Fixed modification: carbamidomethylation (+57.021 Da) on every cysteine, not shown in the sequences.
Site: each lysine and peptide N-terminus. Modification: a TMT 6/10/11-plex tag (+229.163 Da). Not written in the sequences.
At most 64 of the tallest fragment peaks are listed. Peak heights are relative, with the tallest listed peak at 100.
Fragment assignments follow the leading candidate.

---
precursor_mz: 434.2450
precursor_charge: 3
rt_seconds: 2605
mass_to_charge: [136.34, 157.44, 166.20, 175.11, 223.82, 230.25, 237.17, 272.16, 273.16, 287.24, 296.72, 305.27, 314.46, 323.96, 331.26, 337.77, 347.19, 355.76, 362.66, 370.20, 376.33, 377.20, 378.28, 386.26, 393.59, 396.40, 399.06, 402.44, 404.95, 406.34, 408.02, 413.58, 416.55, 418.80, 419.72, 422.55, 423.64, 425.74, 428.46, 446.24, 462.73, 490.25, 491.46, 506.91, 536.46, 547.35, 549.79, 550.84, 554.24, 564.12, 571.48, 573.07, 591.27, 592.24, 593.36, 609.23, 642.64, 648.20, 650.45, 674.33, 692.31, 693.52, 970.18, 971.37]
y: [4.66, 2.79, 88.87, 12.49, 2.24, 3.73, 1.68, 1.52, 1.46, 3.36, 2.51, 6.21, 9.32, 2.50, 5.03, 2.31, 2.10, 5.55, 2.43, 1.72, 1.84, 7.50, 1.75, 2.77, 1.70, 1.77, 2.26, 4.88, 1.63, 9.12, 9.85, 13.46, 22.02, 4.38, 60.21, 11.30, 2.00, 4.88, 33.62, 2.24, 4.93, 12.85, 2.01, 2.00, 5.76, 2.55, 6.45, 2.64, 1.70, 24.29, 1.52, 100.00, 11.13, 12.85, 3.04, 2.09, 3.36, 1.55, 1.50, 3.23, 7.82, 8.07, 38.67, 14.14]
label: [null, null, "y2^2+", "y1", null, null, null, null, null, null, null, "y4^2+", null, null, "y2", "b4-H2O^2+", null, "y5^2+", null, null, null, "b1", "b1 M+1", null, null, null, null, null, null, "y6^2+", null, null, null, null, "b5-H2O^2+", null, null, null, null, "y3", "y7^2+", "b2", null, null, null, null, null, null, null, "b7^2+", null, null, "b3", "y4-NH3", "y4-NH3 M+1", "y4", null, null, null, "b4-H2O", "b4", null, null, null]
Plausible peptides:
  FLTTYDRR	0.99
Monoisotopic mass: 1299.7138 Da | Precursor error: -0.5 ppm | Cleavages seen: 7 of 7 | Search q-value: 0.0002 | From protein: Phosphatidylinositol 5-phosphate 4-kinase type-2 beta (PIP4K2B, P78356) | Protein positions: 139-146

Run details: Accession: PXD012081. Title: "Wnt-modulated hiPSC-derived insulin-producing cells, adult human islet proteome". In terms of species, the sample is from Homo sapiens. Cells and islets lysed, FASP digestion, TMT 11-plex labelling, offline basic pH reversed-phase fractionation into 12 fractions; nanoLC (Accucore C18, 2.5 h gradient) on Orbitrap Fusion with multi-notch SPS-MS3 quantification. Experimental condition: run type: fraction series; material: hiPSC-derived pancreatic endocrine cells and adult pancreatic islets (mixed in TMT pool); extract: basic pH reversed-phase peptide fraction. Digestion was done with trypsin. Spectra from Orbitrap Fusion, fragmentation method CID. MS2 resolution: low (0.5 m/z tolerance).